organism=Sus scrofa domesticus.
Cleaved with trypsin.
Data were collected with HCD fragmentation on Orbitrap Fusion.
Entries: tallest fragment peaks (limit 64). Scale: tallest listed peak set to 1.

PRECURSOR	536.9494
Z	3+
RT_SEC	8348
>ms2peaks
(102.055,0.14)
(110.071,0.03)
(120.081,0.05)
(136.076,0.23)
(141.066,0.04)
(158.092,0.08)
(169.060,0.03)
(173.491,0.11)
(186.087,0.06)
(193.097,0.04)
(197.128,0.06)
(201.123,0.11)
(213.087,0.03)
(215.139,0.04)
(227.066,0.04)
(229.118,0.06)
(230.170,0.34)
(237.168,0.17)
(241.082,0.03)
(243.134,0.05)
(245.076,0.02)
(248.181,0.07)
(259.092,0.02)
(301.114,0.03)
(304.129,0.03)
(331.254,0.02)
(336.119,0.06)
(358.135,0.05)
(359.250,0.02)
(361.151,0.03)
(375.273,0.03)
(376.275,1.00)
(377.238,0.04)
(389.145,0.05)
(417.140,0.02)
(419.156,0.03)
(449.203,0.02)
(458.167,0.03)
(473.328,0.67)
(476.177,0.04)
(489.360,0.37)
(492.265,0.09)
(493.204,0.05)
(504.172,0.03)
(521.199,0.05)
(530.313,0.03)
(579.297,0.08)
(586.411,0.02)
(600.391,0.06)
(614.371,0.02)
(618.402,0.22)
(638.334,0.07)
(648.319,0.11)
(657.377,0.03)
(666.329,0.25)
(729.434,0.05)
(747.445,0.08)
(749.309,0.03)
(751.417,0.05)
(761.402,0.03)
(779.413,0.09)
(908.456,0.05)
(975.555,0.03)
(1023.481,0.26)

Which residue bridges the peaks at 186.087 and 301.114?
The distance between the peaks is 115.027, which fits the residue mass of aspartate (D), 115.027.

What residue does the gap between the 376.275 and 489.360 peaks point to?
The gap comes to 113.085. The residue that fits is leucine or isoleucine (L/I), residue mass 113.084.

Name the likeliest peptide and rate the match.
NADGYIDLEELK[+229.1629]
Chance of being right: 0.99
Close rivals: none close

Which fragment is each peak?
376.275 is y1, 489.360 is y2, 618.402 is y3, 747.445 is y4, 975.555 is y6, 186.087 is b2, 301.114 is b3, 358.135 is b4, 521.199 is b5, 749.309 is b7, 359.250 is y1-17, 600.391 is y3-18, 729.434 is y4-18, 169.060 is b2-17, 504.172 is b5-17, 158.092 is a2, 493.204 is a5, 336.119 is internal DGY, 449.203 is internal DGYI, 102.055 is imm E, 136.076 is imm Y, 230.170 is cleaved tag